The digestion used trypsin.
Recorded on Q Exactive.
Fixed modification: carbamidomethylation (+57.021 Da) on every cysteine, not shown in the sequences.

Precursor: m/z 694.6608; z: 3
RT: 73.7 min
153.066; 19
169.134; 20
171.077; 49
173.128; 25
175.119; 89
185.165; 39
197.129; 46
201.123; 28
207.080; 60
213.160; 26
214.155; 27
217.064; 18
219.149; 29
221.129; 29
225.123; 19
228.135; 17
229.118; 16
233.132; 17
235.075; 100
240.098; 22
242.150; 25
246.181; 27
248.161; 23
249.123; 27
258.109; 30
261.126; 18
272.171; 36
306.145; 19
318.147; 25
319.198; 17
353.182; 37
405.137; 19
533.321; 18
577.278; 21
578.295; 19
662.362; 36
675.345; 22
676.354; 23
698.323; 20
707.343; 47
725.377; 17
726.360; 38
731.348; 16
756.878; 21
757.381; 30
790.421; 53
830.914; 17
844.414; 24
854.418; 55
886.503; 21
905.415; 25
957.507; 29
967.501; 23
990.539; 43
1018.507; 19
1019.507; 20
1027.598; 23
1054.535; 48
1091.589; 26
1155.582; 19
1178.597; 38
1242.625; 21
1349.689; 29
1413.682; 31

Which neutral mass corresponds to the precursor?
Taking the proton mass 1.00728 off the m/z and then multiplying by 3 gives 2080.961 Da.

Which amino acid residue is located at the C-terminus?
The residue is arginine (R).

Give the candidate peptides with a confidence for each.
1) M[+15.9949]SSTFVGNSTSIQEM[+15.9949]FKR (confidence 99%)

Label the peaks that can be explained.
171.077 = b2-CH4SO; 175.119 = y1; 207.080 = a2; 217.064 = b2-H2O; 235.075 = b2; 258.109 = b3-CH4SO; 533.321 = y4-CH4SO; 578.295 = y9++; 662.362 = y5-CH4SO; 675.345 = y12-CH4SO++; 707.343 = y12++; 726.360 = y5; 756.878 = y13++; 757.381 = y13++ M+1; 790.421 = y6-CH4SO; 854.418 = y6; 967.501 = y7; 990.539 = y8-CH4SO; 1054.535 = y8; 1091.589 = y9-CH4SO; 1155.582 = y9; 1242.625 = y10; 1349.689 = y12-CH4SO; 1413.682 = y12

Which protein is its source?
Tubulin beta chain (A1YZ12), residues 348 to 365.

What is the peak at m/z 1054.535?
The m/z 1054.535 peak is y8, meaning the last 8 residues (SIQEMFKR), charge 1+.